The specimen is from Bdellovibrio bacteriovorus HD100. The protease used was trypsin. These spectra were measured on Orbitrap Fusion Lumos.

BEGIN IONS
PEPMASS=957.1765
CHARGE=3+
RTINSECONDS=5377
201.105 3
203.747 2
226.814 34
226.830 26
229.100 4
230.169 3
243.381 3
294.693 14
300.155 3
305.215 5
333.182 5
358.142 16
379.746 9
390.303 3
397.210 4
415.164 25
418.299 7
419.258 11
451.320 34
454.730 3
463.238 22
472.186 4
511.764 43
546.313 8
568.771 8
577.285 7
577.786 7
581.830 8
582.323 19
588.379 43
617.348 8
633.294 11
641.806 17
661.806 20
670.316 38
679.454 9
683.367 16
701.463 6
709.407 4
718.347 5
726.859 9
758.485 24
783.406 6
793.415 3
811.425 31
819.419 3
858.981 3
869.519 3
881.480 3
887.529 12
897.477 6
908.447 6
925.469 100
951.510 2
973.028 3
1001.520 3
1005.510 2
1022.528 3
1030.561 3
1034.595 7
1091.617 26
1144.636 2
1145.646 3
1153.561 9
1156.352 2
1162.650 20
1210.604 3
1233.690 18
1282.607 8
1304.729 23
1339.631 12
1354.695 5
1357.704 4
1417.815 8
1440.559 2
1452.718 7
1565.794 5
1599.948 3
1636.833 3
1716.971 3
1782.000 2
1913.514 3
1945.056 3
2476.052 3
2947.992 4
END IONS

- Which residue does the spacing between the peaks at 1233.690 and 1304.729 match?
  The spacing comes out at 71.039. That corresponds to alanine (A), residue mass 71.037.

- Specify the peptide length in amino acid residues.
  Residues: 21.

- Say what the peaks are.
  internal-PM-CO 201.11, internal-PM 229.10, y2²⁺ 294.69, internal-EGL 300.16, tag ion 305.22, internal-PME 358.14, y4²⁺ 379.75, internal-PMEG 415.16, b1 419.26, y1 451.32, internal-NPME 472.19, y7²⁺ 546.31, y8²⁺ 581.83, b2 582.32, y2 588.38, y9²⁺ 617.35, b3 683.37, y3 701.46, y11²⁺ 709.41, y4 758.49, b4-H2O 793.42, b4 811.43, y14²⁺ 858.98, y5-H2O 869.52, y5 887.53, a5 897.48, b5-NH3 908.45, b5 925.47, parent-NH3³⁺ 951.51, y16²⁺ 973.03, b6 1022.53, y6 1034.60, y7 1091.62, y8-H2O 1144.64, y8-H2O+i 1145.65, b7 1153.56, y8 1162.65, y9 1233.69, b8 1282.61, y10 1304.73, b9 1339.63, y11 1417.82, b10 1452.72, b11 1565.79, b12 1636.83, y14 1716.97, y16 1945.06

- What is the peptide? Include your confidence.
  (tmtpro)-NYTQNPMEGLLAAAGFEGLHK(tmtpro)
Certainty: confident, 99%
Also possible: none in contention

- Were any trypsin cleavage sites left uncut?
  None present.

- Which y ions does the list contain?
  y1, y2, y3, y4, y5, y6, y7, y8, y9, y10, y11, y14 and y16.

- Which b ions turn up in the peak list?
  b1, b2, b3, b4, b5, b6, b7, b8, b9, b10, b11 and b12.